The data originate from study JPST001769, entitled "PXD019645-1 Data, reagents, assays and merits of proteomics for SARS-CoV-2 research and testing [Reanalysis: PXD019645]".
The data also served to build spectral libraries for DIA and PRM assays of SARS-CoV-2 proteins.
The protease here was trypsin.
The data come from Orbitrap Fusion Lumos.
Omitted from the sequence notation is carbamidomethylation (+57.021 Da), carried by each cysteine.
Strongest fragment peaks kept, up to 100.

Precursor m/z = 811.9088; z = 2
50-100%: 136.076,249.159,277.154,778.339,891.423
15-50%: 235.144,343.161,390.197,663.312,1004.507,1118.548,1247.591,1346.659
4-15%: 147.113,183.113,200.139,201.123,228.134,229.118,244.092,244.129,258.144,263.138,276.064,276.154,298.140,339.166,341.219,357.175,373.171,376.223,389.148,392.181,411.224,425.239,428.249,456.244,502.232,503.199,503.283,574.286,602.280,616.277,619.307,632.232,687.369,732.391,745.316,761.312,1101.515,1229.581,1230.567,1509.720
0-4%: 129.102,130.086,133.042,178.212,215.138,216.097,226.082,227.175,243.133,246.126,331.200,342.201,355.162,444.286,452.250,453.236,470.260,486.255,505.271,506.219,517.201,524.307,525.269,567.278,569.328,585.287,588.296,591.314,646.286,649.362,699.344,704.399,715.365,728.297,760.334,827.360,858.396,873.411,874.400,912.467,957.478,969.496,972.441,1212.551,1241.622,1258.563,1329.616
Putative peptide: IYVENLIDCLNEK 99%
PTMs: only the fixed ones | Molecular formula: C71H115N17O24S | Calculated monoisotopic mass: 1621.8022 Da | Precursor error: +0.5 ppm | Bonds covered: 12 of 12 | Neutral mass: 1621.803 Da | Order taken from the database: none
Labelled peaks:
mz,ion
249.16,a2
277.15,b2
891.42,y7
778.34,y6
136.08,Imm-Y
663.31,y5
1247.59,y10
1118.55,y9
1346.66,y11
390.20,y3
1004.51,y8
235.14,int(YV-28)
343.16,int(VEN)
357.18,int(ENL)
229.12,int(VE)
503.28,y4
389.15,int(IDC)
373.17,y3-17
456.24,int(VENL)
376.22,b3
244.09,int(EN)
619.31,b5
201.12,int(VE-28)
392.18,int(YVE)
1230.57,y10-17
263.14,int(YV)
228.13,int(NL)
1101.52,y9-17
276.06,int(DC)
602.28,b5-17
761.31,y6-17
1229.58,y10-18
732.39,b6
258.14,y2-18
200.14,int(NL-28)
276.15,y2
339.17,int(ENL-18)
147.11,y1
341.22,int(NLI)
1509.72,y12
502.23,int(LIDC)
129.10,y1-18
646.29,y5-17
486.26,y4-17
591.31,a5
470.26,int(ENLI)
226.08,int(EN-18)
342.20,int(LID)
874.40,y7-17
130.09,y1-17
133.04,Imm-C(cam)
715.37,b6-17
760.33,y6-18
873.41,y7-18
216.10,int(EN-28)
227.18,int(LI)
704.40,a6